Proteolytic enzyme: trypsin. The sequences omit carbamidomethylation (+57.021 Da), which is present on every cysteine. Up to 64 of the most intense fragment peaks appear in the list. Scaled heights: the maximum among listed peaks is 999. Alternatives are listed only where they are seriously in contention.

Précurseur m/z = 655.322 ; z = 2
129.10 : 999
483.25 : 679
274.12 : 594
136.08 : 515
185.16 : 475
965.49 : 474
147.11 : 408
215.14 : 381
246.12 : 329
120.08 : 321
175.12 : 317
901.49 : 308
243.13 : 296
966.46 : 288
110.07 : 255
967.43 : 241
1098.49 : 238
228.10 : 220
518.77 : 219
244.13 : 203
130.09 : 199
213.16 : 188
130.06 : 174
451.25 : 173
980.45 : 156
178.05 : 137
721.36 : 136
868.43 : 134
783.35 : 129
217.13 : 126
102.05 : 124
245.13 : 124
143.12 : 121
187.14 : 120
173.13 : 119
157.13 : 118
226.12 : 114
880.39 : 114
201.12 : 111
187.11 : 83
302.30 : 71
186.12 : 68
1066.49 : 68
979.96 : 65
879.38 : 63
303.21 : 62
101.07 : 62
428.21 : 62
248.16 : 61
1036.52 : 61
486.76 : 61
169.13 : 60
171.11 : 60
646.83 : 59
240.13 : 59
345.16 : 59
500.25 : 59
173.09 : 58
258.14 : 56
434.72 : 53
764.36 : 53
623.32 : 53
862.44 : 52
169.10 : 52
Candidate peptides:
1. SWAPFAAM(+15.99)EKR, probability 99%
Modifications: oxidation on M8 | Share of listed intensity explained: 35% | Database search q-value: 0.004 | Neutral mass: 1308.629 Da
Peak assignments: 102.05 = imm. E | 120.08 = imm. F | 175.12 = y1 | 246.12 = a2 | 274.12 = b2 | 303.21 = y2 | 345.16 = b3 | 434.72 = y7^2 | 451.25 = y8-CH4SO^2 | 483.25 = y8^2 | 486.76 = y9-CH4SO^2 | 518.77 = y9^2 | 623.32 = precursor-CH4SO^2 | 721.36 = y6 | 868.43 = y7 | 901.49 = y8-CH4SO | 965.49 = y8 | 1036.52 = y9